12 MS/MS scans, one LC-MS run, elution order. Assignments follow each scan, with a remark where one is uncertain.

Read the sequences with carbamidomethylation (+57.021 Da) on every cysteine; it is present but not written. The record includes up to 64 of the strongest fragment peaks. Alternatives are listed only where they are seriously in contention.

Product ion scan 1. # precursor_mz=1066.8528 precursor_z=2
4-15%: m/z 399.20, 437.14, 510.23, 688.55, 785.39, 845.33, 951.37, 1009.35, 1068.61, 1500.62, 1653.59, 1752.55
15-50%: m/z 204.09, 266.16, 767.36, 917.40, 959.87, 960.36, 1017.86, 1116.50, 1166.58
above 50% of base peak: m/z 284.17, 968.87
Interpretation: DDS[Phospho]HSAEDS[Phospho]EDEKEDHK, toss-up, 45% / DDS[Phospho]HS[Phospho]AEDSEDEKEDHK, long shot, 30% / DDSHS[Phospho]AEDS[Phospho]EDEKEDHK, long shot, 10%
These differ only in where the modification sits.
Explained peaks (first sequence): 266.16: y2-H2O | 284.17: y2 | 399.20: y3 | 437.14: b4-H3PO4 | 510.23: y4-H2O | 767.36: y6-H2O | 785.39: y6 | 960.36: y16-H3PO4^2 | 1009.35: y16^2 | 1017.86: precursor-H3PO4^2 | 1500.62: y13-H3PO4

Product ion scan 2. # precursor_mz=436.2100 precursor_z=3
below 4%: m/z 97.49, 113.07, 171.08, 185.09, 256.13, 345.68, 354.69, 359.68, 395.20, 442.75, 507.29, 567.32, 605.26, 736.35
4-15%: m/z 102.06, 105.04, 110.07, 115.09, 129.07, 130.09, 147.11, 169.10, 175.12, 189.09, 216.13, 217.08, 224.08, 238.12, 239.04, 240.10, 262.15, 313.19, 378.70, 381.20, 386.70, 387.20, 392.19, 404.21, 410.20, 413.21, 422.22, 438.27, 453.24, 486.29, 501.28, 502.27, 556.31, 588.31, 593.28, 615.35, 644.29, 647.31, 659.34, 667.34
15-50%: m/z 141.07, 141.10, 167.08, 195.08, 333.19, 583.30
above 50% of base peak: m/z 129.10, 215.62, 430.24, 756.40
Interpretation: AS[Phospho]PSKPASAPASR, very likely, 95%
Elemental formula: C51H88N17O21P | Calculated mass: 1305.6078 Da | Residues the ladder does not order: A1-S2, P3-S4
Explained peaks: 141.07: b2-H3PO4 | 141.10: internal PA-CO | 167.08: internal PS-H2O | 169.10: internal PA | 175.12: y1 | 185.09: internal PS | 215.62: y4^2 | 216.13: internal SK | 238.12: b3-H3PO4 | 239.04: b2 | 256.13: internal PAS | 262.15: y2 | 313.19: internal PSK | 333.19: y3 | 354.69: b8-H3PO4^2 | 378.70: y8^2 | 413.21: y4-NH3 | 430.24: y4 | 442.75: y9^2 | 453.24: b5-H3PO4 | 501.28: y5 | 588.31: y6 | 659.34: y7 | 756.40: y8

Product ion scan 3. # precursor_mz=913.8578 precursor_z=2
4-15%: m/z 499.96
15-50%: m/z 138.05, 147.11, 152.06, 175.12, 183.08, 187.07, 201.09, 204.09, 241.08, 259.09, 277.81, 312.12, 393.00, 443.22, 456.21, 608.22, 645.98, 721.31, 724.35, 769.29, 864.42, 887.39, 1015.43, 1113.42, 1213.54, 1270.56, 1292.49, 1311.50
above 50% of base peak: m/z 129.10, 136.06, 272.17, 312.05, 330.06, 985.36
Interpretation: EAEEGPTGASESQDS[Phospho]PR, near certain, 98%
Elemental formula: C68H108N21O36P | Calculated mass: 1825.7003 Da | Taxon: Macaca mulatta | Residues the ladder does not order: E1-A2, E3-G5, P6-T7, G8-A9, S10-E11, S12-S15
Explained peaks: 175.12: y1 | 183.08: b2-H2O | 201.09: b2 | 272.17: y2 | 312.12: b3-H2O | 456.21: y4-H3PO4 | 769.29: y6 | 887.39: y8-H3PO4 | 985.36: y8 | 1015.43: y10-H3PO4 | 1113.42: y10 | 1213.54: y12-H3PO4 | 1270.56: y13-H3PO4 | 1311.50: y12

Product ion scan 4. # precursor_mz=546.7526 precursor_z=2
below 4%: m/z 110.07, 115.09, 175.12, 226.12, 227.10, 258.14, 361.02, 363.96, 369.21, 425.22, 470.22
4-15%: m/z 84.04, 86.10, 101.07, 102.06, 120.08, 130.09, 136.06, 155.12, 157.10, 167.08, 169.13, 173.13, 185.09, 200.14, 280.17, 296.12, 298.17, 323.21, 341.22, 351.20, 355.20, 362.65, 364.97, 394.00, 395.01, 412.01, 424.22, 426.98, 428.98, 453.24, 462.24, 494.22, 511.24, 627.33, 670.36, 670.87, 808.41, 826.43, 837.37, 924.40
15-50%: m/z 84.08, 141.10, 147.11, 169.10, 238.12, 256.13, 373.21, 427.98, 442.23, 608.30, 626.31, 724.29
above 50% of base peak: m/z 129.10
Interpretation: APSLPSS[Phospho]PEK, very likely, 95%
Elemental formula: C44H74N11O19P | Calculated mass: 1091.4900 Da | Residues the ladder does not order: P5-S7, P8-E9
Explained peaks: 84.04: imm E-H2O | 84.08: imm K-NH3 | 86.10: imm L/I | 102.06: imm E | 129.10: y1-H2O | 130.09: y1-NH3 | 141.10: a2 | 147.11: y1 | 169.10: b2 | 238.12: b3-H2O | 256.13: b3 | 258.14: y2-H2O | 280.17: internal PSL-H2O | 298.17: internal PSL | 341.22: a4 | 351.20: b4-H2O | 355.20: y3-H2O | 362.65: y6^2 | 369.21: b4 | 373.21: y3 | 442.23: y4-H3PO4 | 462.24: y9-H3PO4^2 | 511.24: y9^2 | 626.31: y6-H3PO4 | 724.29: y6 | 826.43: y8-H3PO4 | 837.37: y7 | 924.40: y8

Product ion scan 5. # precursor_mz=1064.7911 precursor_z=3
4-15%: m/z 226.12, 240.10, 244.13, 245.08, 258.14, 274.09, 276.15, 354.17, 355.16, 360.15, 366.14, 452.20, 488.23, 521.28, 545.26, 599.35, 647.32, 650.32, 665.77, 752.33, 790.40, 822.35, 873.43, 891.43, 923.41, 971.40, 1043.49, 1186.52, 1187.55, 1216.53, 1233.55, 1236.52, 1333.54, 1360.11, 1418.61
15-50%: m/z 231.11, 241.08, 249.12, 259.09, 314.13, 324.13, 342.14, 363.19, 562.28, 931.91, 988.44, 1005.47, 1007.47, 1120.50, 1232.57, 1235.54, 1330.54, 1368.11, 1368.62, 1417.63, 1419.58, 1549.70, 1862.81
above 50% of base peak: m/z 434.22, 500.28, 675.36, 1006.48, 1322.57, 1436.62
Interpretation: GSSQPASHKGS[Phospho]PEPSEINSDDNTDLQASEK, very likely, 95%
Elemental formula: C125H199N38O58P | Calculated mass: 3191.3528 Da | Residues the ladder does not order: G1-Q4, P5-H8, K9-E13, P14-E16, E29-K30
Explained peaks: 226.12: internal QP | 258.14: y2-H2O | 276.15: y2 | 314.13: internal EPS | 342.14: b4-H2O | 360.15: b4 | 363.19: y3 | 434.22: y4 | 521.28: internal PASHK | 545.26: y5-NH3 | 562.28: y5 | 665.77: b13^2 | 675.36: y6 | 752.33: b8 | 790.40: y7 | 822.35: b16^2 | 873.43: y8-H2O | 891.43: y8 | 923.41: y17-NH3^2 | 931.91: y17^2 | 988.44: y9-NH3 | 1005.47: y9 | 1006.48: b11-H3PO4 | 1120.50: y10 | 1232.57: b13-H3PO4 | 1235.54: y11 | 1322.57: y12 | 1330.54: b13 | 1368.11: y26-H3PO4^2 | 1368.62: y26-H3PO4^2 iso1 | 1418.61: y13-H2O | 1419.58: y13-NH3 | 1436.62: y13 | 1549.70: y14 | 1862.81: y17

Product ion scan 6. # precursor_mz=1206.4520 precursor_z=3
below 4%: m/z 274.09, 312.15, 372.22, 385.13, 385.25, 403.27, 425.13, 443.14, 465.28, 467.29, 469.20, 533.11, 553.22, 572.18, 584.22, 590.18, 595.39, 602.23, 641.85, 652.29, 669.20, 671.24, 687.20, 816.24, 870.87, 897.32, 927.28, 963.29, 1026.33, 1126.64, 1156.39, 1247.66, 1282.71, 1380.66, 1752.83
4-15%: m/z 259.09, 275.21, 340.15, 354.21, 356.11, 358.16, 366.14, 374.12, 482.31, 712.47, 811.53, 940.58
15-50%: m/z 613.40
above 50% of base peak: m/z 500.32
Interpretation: EVEEDSEDEEM[Oxidation]S[Phospho]EDEEDDSS[Phospho]GEEVVIPQKK, long shot, 25% / EVEEDS[Phospho]EDEEM[Oxidation]SEDEEDDSS[Phospho]GEEVVIPQKK, long shot, 25% / EVEEDSEDEEM[Oxidation]S[Phospho]EDEEDDS[Phospho]SGEEVVIPQKK, long shot, 20% / EVEEDS[Phospho]EDEEM[Oxidation]SEDEEDDS[Phospho]SGEEVVIPQKK, long shot, 15%
These differ only in where the modification sits.
Explained peaks (first sequence): 259.09: internal EE | 275.21: y2 | 340.15: b3-H2O | 354.21: internal PQK | 356.11: internal EED-H2O | 358.16: b3 | 374.12: internal EED | 385.25: y3-H2O | 403.27: y3 | 467.29: internal IPQK | 469.20: b4-H2O | 482.31: y4-H2O | 500.32: y4 | 584.22: b5-H2O | 602.23: b5 | 613.40: y5 | 641.85: y12-H3PO4^2 | 671.24: b6-H2O | 712.47: y6 | 811.53: y7 | 940.58: y8 | 1126.64: y10 | 1380.66: y12

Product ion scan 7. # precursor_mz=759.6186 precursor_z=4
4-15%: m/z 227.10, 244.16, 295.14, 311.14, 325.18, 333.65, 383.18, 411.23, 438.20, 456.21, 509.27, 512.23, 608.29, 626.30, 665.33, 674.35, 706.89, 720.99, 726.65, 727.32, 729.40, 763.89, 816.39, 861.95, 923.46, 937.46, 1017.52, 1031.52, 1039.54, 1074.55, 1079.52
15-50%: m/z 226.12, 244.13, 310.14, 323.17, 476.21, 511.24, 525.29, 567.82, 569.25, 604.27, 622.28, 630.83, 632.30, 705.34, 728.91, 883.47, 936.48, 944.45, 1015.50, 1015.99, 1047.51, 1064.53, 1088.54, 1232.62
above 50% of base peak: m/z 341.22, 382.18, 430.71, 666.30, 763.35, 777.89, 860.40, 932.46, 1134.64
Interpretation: RRATLGPT[Phospho]PTTPPQPPDPSQPPPGPMQH, likely, 65% / RRATLGPTPTT[Phospho]PPQPPDPSQPPPGPMQH, long shot, 10% / RRAT[Phospho]LGPTPTTPPQPPDPSQPPPGPMQH, long shot, 5% / RRATLGPTPT[Phospho]TPPQPPDPSQPPPGPMQH, long shot, 5%
These differ only in where the modification sits.
Explained peaks (first sequence): 226.12: internal PQ | 310.14: internal PPD | 323.17: internal PPQ | 333.65: y6^2 | 382.18: y7^2 | 430.71: y8^2 | 438.20: internal QPPD | 512.23: y4 | 567.82: b11-H3PO4^2 | 569.25: y5 | 608.29: b11-NH3^2 | 622.28: internal PPDPSQ | 632.30: internal PPQPPD | 665.33: b12^2 | 666.30: y6 | 705.34: b13-NH3^2 | 728.91: b14-H3PO4^2 | 763.35: y7 | 777.89: b14^2 | 860.40: y8 | 883.47: b17-H3PO4^2 | 923.46: b17-H2O^2 | 932.46: b17^2 | 944.45: y18-NH3^2 | 1015.50: b19-H2O^2 | 1015.99: b19-NH3^2 | 1039.54: b20-H3PO4^2 | 1079.52: b20-H2O^2 | 1088.54: b20^2 | 1134.64: b11-H3PO4 | 1232.62: b11

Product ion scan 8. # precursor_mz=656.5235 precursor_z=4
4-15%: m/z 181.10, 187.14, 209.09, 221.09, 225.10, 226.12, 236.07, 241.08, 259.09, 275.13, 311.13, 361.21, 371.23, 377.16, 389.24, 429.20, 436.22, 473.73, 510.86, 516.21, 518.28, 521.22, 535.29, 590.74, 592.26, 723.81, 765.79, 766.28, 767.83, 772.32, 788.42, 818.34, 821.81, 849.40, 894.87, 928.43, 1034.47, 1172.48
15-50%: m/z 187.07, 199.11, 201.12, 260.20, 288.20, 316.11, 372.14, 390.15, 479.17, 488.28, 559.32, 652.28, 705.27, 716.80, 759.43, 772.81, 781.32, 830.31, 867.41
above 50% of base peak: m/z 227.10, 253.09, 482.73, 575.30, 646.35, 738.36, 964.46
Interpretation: DHHS[Phospho]THYRASEEEPEYGEEIK, toss-up, 40% / DHHSTHYRAS[Phospho]EEEPEYGEEIK, long shot, 35% / DHHST[Phospho]HYRASEEEPEYGEEIK, long shot, 20%
These differ only in where the modification sits.
Explained peaks (first sequence): 187.07: internal GE | 199.11: internal EP-CO | 209.09: internal EP-H2O | 221.09: internal YG | 225.10: a2 | 227.10: internal EP | 241.08: internal EE-H2O | 253.09: b2 | 259.09: internal EE | 260.20: y2 | 275.13: internal HH | 316.11: internal GEE | 371.23: y3-H2O | 372.14: b8^3 | 389.24: y3 | 390.15: b3 | 429.20: internal GEEI | 473.73: y8-H2O^2 | 479.17: internal EYGE | 482.73: y8^2 | 510.86: b12^3 | 518.28: y4 | 575.30: y5 | 705.27: internal PEYGEE | 716.80: b12-H3PO4^2 | 738.36: y6 | 765.79: b12^2 | 781.32: b13-H3PO4^2 | 830.31: b13^2 | 849.40: y7-H2O | 867.41: y7 | 964.46: y8

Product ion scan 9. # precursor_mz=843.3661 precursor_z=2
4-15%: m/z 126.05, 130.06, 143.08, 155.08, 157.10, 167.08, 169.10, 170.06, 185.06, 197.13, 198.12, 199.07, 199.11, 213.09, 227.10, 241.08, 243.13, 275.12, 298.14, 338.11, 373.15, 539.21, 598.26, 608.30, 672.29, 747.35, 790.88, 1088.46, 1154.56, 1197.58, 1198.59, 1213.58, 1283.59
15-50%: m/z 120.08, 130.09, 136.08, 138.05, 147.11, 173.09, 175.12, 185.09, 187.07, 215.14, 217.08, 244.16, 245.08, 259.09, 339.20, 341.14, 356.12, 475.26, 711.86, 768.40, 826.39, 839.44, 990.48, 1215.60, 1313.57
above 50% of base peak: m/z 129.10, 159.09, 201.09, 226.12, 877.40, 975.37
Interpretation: WADPQISESNFS[Phospho]PK, likely, 70% / WADPQISES[Phospho]NFSPK, long shot, 15%
These differ only in where the modification sits.
Taxon: Macaca mulatta
Explained peaks (first sequence): 120.08: imm F | 129.10: y1-H2O | 130.09: y1-NH3 | 147.11: y1 | 159.09: imm W | 244.16: y2 | 339.20: internal PQI | 341.14: internal DPQ | 373.15: b3 | 598.26: b5 | 608.30: y11-H3PO4^2 | 672.29: y5 | 877.40: y8-H3PO4 | 975.37: y8 | 990.48: y9-H3PO4 | 1088.46: y9 | 1215.60: y11-H3PO4 | 1313.57: y11

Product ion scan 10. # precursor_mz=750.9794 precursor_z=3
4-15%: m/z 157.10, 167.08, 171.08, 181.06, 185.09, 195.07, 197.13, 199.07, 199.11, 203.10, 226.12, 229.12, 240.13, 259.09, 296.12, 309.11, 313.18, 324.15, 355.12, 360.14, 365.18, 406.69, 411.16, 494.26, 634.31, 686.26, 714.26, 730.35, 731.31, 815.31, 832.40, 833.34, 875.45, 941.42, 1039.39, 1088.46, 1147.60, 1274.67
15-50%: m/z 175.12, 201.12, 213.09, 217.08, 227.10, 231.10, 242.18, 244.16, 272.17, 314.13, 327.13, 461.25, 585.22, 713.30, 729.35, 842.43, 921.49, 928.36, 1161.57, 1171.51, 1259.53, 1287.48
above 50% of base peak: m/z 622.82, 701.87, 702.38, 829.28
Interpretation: ESSSPESFITEEVDESSS[Phospho]PK, very likely, 90%
Elemental formula: C90H140N21O44P | Calculated mass: 2249.9101 Da | Residues the ladder does not order: E1-S2, S3-I9, T10-E12, P19-K20
Explained peaks: 157.10: y3-H3PO4^2 | 199.07: b2-H2O | 217.08: b2 | 244.16: y2 | 296.12: internal SPE-H2O | 313.18: y3-H3PO4 | 314.13: internal SPE | 360.14: internal TEE | 411.16: y3 | 585.22: y5 | 686.26: b7-H2O | 714.26: y6 | 731.31: y7-H3PO4 | 829.28: y7 | 928.36: y8 | 1039.39: y9-H2O | 1088.46: y10-H3PO4 | 1287.48: y11

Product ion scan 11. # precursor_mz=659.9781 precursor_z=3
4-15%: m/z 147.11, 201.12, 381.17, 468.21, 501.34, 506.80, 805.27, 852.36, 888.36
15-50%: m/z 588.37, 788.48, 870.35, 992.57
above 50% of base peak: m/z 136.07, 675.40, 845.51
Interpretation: SST[Phospho]PPGESYFGLSSLQLK, toss-up, 45% / S[Phospho]STPPGESYFGLSSLQLK, long shot, 20% / SS[Phospho]TPPGESYFGLSSLQLK, long shot, 20% / SSTPPGES[Phospho]YFGLSSLQLK, long shot, 5%
These differ only in where the modification sits.
Explained peaks (first sequence): 136.07: imm Y | 147.11: y1 | 201.12: internal LS | 381.17: internal PPGE | 468.21: internal PPGES | 501.34: y4 | 588.37: y5 | 675.40: y6 | 788.48: y7 | 805.27: b8-H2O | 845.51: y8 | 888.36: b9-H3PO4 | 992.57: y9

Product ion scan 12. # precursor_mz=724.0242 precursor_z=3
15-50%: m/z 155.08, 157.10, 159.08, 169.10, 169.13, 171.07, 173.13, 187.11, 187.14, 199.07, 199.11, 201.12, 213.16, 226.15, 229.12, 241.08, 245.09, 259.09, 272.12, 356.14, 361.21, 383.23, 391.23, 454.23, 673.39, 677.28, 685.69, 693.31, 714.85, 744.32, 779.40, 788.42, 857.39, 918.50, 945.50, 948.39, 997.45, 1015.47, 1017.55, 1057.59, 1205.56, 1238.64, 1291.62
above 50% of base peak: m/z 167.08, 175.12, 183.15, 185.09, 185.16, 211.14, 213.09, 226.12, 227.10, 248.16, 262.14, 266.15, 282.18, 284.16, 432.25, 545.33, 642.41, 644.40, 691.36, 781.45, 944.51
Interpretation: QRSLS[Phospho]TSGESLYHVLGLDK, long shot, 25% / QRSLSTSGES[Phospho]LYHVLGLDK, long shot, 15% / QRS[Phospho]LSTSGESLYHVLGLDK, long shot, 15% / QRSLSTS[Phospho]GESLYHVLGLDK, long shot, 15%
These differ only in where the modification sits.
Explained peaks (first sequence): 262.14: y2 | 391.23: y7^2 | 432.25: y4 | 545.33: y5 | 644.40: y6 | 691.36: precursor-H3PO4^3 | 714.85: b13-H3PO4^2 | 781.45: y7 | 944.51: y8 | 1015.47: b10-H3PO4 | 1057.59: y9 | 1291.62: b12-H3PO4

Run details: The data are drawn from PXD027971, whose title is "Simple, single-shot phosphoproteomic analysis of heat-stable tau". Species in the dataset: Macaca mulatta and Rattus norvegicus. Recorded for this sample: material: dorsolateral prefrontal cortex; time: 19.5 years of age; age group: aged, low tau phosphorylation; extract: heat-stable fraction, TiO2 phosphopeptide enrichment. Protein cleavage by trypsin. The measurements were made on Q Exactive.